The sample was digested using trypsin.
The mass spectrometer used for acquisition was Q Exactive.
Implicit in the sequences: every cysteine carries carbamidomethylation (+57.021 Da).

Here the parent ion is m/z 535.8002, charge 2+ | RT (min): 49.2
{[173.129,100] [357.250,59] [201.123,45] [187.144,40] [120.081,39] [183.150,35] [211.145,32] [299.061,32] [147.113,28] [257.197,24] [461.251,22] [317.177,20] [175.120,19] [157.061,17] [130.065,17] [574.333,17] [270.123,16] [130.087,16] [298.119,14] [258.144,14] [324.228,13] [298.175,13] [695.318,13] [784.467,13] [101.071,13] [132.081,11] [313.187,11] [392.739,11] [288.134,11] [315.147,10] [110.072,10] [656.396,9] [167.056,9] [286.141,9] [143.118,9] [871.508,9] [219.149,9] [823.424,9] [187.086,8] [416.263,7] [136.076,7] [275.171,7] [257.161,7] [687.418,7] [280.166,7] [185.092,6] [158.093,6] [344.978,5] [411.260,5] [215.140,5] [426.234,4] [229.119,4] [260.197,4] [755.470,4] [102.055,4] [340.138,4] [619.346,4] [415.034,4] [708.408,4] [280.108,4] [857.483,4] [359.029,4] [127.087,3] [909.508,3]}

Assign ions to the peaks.
102.055	a1
130.087	y1-NH3
147.113	y1
260.197	y2
288.134	a2
298.119	b2-H2O
357.250	y3
656.396	y6
755.470	y7

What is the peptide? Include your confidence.
EWVEGIPLK
Est. probability: 98%

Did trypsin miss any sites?
None.

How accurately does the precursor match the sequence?
Calculated m/z 535.7977 implies an error of +4.7 ppm.

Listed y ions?
y1, y2, y3, y6 and y7.